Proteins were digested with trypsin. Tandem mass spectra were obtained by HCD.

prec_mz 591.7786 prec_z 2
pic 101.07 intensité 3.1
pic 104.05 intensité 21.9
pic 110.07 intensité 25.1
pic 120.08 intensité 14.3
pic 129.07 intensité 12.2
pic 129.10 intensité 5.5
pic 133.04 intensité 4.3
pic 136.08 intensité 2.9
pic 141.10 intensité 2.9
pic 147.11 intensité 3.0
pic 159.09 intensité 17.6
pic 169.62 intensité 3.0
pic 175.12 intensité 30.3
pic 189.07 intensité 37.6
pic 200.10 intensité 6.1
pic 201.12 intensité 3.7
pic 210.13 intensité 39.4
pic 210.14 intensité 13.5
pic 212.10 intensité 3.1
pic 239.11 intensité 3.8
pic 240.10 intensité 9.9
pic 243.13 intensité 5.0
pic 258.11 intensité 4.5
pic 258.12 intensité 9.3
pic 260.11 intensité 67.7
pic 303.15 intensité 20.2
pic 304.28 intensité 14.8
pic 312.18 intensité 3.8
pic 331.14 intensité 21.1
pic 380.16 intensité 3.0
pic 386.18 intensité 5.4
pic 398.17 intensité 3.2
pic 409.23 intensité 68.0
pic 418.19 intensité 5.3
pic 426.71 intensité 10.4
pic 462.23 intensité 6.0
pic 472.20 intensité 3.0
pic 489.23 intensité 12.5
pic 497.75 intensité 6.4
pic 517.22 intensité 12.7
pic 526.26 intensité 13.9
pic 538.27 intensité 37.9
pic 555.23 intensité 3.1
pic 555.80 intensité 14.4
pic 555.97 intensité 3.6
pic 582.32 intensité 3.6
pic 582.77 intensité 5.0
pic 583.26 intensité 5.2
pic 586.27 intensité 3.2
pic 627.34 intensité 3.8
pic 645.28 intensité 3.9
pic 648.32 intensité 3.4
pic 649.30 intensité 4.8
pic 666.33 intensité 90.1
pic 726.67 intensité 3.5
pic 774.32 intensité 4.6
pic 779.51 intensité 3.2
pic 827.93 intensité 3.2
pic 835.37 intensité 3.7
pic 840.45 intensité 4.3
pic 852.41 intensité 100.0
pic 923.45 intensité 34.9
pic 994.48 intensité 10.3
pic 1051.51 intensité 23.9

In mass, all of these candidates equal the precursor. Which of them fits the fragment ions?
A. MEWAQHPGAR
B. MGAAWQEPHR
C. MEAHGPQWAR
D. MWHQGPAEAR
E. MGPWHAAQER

B
Counting the matched b and y ions gives 3 for A, 19 for B, 3 for C, 3 for D and 7 for E.

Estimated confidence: very high
What each peak is: 101.07 (Imm-Q); 104.05 (Imm-M); 110.07 (Imm-H); 129.07 (GA internal); 159.09 (Imm-W); 175.12 (y1); 189.07 (b2); 200.10 (GAA internal); 240.10 (QE-H2O internal); 258.11 (QE internal); 258.12 (AW internal); 260.11 (b3); 303.15 (a4); 312.18 (y2); 331.14 (b4); 386.18 (AWQ internal); 409.23 (y3); 418.19 (y6-NH3 2+); 426.71 (y6 2+); 462.23 (y7 2+); 489.23 (y8-NH3 2+); 497.75 (y8 2+); 517.22 (b5); 526.26 (y9 2+); 538.27 (y4); 582.77 (prec-H2O 2+); 583.26 (prec-NH3 2+); 645.28 (b6); 648.32 (y5-H2O); 649.30 (y5-NH3); 666.33 (y5); 774.32 (b7); 852.41 (y6); 923.45 (y7); 994.48 (y8); 1051.51 (y9)